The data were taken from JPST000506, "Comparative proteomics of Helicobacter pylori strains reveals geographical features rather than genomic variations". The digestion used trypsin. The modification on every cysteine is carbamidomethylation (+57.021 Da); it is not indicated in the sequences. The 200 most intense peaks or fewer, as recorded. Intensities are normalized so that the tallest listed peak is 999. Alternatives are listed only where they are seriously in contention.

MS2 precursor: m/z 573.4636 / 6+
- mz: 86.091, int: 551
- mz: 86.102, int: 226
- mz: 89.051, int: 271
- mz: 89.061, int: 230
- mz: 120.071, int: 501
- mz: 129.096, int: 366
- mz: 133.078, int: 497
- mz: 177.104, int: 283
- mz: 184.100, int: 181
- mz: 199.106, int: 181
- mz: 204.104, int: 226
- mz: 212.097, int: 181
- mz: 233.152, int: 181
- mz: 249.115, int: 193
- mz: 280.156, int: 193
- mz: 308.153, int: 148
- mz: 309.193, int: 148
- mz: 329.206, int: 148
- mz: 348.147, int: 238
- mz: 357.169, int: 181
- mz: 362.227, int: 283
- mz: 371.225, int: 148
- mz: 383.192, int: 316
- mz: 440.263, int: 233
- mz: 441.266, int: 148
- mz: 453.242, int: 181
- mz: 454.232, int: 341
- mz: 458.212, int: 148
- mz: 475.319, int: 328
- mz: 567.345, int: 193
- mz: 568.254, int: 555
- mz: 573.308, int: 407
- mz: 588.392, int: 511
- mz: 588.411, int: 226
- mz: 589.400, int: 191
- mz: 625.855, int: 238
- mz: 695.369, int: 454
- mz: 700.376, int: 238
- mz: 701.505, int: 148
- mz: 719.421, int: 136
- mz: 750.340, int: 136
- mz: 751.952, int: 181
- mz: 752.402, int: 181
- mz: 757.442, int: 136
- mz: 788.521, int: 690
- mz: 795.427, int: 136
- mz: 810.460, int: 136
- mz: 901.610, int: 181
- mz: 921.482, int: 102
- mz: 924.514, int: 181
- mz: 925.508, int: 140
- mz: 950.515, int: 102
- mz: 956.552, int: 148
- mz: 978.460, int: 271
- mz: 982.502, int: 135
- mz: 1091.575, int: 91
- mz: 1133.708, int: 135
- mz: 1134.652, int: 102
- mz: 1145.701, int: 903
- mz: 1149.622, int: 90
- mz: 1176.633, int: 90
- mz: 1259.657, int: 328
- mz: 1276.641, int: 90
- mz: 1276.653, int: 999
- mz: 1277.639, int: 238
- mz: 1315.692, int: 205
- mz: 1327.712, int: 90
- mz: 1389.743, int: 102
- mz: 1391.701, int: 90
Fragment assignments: none made
ID: unidentified